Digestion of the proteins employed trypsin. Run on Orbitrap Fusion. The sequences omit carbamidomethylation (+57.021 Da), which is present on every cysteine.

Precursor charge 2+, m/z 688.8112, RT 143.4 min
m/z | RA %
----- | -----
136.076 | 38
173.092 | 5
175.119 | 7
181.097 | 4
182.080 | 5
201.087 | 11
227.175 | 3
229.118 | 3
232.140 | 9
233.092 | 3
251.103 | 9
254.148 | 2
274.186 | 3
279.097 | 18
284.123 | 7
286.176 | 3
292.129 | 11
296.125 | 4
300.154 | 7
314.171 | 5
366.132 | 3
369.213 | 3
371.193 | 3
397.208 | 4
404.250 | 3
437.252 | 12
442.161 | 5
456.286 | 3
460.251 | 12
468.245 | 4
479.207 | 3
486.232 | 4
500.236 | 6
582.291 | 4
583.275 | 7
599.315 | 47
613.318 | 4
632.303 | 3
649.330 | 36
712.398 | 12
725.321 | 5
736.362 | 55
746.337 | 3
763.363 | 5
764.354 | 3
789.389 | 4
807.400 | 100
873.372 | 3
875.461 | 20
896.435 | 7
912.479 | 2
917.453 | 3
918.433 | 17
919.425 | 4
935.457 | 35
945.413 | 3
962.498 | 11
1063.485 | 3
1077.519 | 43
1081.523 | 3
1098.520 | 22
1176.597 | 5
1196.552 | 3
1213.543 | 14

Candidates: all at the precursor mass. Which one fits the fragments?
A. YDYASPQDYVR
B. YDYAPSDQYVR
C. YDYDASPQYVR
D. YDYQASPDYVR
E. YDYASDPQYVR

Candidate D.

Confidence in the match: 0.99
Peaks accounted for: imm. Y (136.076), y1 (175.119), a2 (251.103), y2 (274.186), b2 (279.097), YQ internal (292.129), y3 (437.252), b3 (442.161), y5-NH3 (632.303), y5 (649.330), y6 (736.362), y7-H2O (789.389), y7 (807.400), y8-H2O (917.453), y8-NH3 (918.433), y8 (935.457), y9 (1098.520), y10 (1213.543)